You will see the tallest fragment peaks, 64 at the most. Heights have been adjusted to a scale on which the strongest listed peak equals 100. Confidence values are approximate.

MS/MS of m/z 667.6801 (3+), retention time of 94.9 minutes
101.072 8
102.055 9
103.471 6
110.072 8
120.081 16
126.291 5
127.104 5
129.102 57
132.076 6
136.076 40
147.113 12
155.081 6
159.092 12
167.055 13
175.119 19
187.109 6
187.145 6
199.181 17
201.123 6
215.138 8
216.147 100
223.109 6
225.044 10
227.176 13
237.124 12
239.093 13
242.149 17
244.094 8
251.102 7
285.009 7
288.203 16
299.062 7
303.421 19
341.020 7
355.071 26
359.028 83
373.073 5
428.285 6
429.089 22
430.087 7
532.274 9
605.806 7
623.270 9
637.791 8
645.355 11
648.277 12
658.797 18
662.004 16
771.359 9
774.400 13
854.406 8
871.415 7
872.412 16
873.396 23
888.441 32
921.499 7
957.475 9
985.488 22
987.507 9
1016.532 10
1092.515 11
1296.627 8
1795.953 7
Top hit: LREENETLKNEIDELR, firm
PTMs: none
Calculated mass: 2000.0174 Da
Share of listed intensity explained: 22%
Cleavages seen: 9 of 15
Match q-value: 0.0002
Taxon: Homo sapiens
Observed mass: 2000.018 Da
Order not fixed by the main ion series: L1-E6, D13-E14
Labelled peaks: 175.119 y1; 288.203 y2; 532.274 y4; 645.355 y5; 774.400 y6; 888.441 y7; 1016.532 y8; 771.359 b6; 872.412 b7; 985.488 b8; 871.415 y7-NH3; 854.406 b7-H2O; 605.806 b10-NH3++; 662.004 parent-NH3+++; 102.055 imm E

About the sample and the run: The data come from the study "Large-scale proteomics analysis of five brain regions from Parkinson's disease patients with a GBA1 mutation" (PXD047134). Sample from Homo sapiens. The sample: material: brain tissue; clinical group: idiopathic Parkinson's disease. For digestion, trypsin was used. Acquisition: HCD on Q Exactive HF.